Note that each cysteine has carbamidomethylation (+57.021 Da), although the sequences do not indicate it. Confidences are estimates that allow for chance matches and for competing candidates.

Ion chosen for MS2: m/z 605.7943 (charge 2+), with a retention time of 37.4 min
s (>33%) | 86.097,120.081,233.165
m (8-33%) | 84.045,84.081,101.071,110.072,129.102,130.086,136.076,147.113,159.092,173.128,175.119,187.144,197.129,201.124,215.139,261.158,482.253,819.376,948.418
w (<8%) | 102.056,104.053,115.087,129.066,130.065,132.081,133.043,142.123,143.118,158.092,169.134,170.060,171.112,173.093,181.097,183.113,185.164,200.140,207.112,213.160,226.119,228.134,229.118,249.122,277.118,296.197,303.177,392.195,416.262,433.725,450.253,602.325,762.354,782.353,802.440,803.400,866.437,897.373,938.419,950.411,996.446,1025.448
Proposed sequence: ITVDSATMMNK (confident)
Mods: none | Molecular formula: C49H87N13O18S2 | Calculated monoisotopic mass: 1209.5733 Da | Intensity explained: 39% | Bonds covered: 6 of 10 | Protein's organism: Phaeocystis antarctica
Interpreted peaks:
* 84.081 = imm K-NH3
* 86.097 = imm L/I
* 104.053 = imm M
* 129.102 = y1-H2O+
* 130.086 = y1-NH3+
* 147.113 = y1+
* 187.144 = a2+
* 197.129 = b2-H2O+
* 215.139 = b2+
* 261.158 = y2+
* 296.197 = b3-H2O+
* 392.195 = y3+
* 782.353 = y7+
* 897.373 = y8+
* 996.446 = y9+
Looks chimeric with: LFEGCGEIQR/2 at m/z 604.79, with y1+ 175.119, y2+ 303.177, y3+ 416.262, y5+ 602.325, y6+ 762.354, y7+ 819.376, y8+ 948.418

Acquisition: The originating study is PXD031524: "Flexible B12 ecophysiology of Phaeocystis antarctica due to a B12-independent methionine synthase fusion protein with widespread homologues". Taxon: Phaeocystis antarctica. Proteolysis: trypsin. Acquisition was done on Q Exactive.